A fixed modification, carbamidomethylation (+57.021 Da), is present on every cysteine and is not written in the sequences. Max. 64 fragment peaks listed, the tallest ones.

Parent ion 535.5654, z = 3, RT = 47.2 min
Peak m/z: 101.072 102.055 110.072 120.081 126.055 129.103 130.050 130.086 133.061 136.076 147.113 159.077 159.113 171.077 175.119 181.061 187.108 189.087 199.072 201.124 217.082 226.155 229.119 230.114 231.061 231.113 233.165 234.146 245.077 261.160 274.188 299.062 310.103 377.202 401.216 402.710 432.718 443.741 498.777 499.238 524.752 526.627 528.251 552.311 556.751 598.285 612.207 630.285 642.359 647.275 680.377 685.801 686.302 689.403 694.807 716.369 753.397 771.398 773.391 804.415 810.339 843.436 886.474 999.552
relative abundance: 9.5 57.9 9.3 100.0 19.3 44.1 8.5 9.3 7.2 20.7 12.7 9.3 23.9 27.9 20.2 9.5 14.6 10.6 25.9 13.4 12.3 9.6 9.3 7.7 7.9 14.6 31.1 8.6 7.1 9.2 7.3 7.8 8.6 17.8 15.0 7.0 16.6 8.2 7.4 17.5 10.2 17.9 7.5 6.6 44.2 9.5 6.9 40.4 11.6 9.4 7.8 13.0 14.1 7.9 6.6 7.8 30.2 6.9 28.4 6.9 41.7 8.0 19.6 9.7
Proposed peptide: ESEFDDEPKFM[Oxidation]SK, near certain, 99%
Modified residues: oxidation on M11
Theoretical neutral mass: 1603.6712 Da
Precursor error: +2.0 ppm
Order not fixed by the main ion series: E1-S2, D6-E7, P8-K9, F10-M11
Explained peaks: 147.113 is y1, 234.146 is y2, 528.251 is y4, 753.397 is y6, 377.202 is y6++, 499.238 is y8++, 556.751 is y9++, 630.285 is y10++, 694.807 is y11++, 217.082 is b2, 129.103 is y1-H2O, 130.086 is y1-NH3, 689.403 is y6-CH4SO, 432.718 is y7-H2O++, 524.752 is y9-CH4SO++, 598.285 is y10-CH4SO++, 685.801 is y11-H2O++, 199.072 is b2-H2O, 102.055 is a1, 189.087 is a2, 226.155 is int. PK, 231.061 is int. DD, 245.077 is int. DE, 120.081 is imm(F), 686.302 is y11-H2O++ isotope

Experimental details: Species sampled: Homo sapiens. Experimental condition: strain: K562; material: nuclear fraction; extract: total protein; method: nanoLC-MS/MS Q Exactive Plus, data-dependent. Digest: trypsin. The method of fragmentation was HCD.